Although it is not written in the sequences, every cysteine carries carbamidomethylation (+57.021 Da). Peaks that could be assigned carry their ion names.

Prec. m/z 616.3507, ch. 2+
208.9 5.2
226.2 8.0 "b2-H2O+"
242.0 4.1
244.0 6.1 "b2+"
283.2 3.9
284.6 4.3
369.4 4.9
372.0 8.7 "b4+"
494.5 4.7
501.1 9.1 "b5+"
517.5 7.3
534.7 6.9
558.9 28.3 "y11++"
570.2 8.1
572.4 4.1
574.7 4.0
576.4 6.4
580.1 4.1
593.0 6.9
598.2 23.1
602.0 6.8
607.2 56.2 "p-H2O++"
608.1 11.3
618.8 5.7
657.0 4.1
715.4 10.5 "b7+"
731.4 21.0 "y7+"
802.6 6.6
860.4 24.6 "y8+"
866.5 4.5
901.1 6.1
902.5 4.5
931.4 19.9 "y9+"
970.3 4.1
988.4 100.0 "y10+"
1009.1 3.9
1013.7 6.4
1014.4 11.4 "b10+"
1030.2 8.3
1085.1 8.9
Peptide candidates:
1) DKGAEITSVIAK	secure, 99%
Monoisotopic mass: 1230.6820 Da
Mass error: +4.0 ppm
Share of listed intensity explained: 63%
Bonds covered: 7 of 11
From protein: Galactose mutarotase-like enzyme (C8U37_10823, A0A2T5IKV4)
Protein positions: 16-27
Taxon: Trichococcus patagoniensis

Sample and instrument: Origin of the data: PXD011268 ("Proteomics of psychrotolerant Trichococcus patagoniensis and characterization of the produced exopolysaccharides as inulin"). Sampled organism(s): Trichococcus patagoniensis. Conditions of this sample: strain: DSM 18806T; material: cells; treatment: growth at 30 °C; extract: French press lysate, in-gel tryptic digest; fraction: gel slice c. Proteins were cut into peptides with trypsin. Measured on LTQ Orbitrap (CID). Low-resolution MS/MS; allow 0.5 m/z on fragment masses.